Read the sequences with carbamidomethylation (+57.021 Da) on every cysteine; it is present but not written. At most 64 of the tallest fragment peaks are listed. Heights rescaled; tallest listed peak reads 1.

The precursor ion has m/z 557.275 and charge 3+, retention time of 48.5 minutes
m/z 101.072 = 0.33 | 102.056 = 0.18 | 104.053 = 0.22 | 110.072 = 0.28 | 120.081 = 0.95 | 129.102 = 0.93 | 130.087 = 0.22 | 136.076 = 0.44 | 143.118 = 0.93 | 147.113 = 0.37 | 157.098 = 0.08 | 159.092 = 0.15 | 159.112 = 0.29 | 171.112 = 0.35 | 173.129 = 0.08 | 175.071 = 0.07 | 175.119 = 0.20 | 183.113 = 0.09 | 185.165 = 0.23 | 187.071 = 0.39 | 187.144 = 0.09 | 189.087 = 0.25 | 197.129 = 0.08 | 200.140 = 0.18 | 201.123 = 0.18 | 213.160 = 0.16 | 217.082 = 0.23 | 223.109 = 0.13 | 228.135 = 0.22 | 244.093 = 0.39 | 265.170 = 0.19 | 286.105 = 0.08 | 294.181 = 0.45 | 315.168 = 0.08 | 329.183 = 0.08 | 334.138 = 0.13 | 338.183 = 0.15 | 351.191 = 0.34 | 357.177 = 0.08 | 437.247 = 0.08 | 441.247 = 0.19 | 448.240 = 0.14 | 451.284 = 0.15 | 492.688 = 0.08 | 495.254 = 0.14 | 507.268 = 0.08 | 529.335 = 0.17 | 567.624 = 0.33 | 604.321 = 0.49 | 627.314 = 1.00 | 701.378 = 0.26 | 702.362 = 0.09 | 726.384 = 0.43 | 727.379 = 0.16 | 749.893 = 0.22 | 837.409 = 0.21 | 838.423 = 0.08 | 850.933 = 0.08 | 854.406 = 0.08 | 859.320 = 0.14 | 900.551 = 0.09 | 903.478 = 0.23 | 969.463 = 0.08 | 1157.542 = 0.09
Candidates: {"GLGEGVSTDQVGEFFK": "high, 99%"}
Modified residues: none | Chemical formula: C74H112N18O26 | Intensity explained: 52% | Protein match: TATA-binding protein-associated factor 2N (TAF15, Q92804) | Location: 240-255 | Measured neutral mass: 1668.803 Da
Peaks accounted for: 101.072 -> Q immonium; 102.056 -> E immonium; 120.081 -> F immonium; 129.102 -> y1-H2O; 130.087 -> y1-NH3; 143.118 -> a2; 147.113 -> y1; 171.112 -> b2; 200.140 -> a3; 228.135 -> b3; 244.093 -> internal GEG; 294.181 -> y2; 329.183 -> a4; 334.138 -> internal GEF; 357.177 -> b4; 441.247 -> y3; 495.254 -> b6-H2O; 627.314 -> y5; 726.384 -> y6; 837.409 -> y7-NH3; 969.463 -> y8; 1157.542 -> y10

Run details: Species of origin: Homo sapiens. The sample: strain: HEK293T; medium: DMEM with 10% fetal calf serum and 2 mM glutamine; method: Q Exactive, HCD, label-free. For these spectra the fragmentation method was HCD.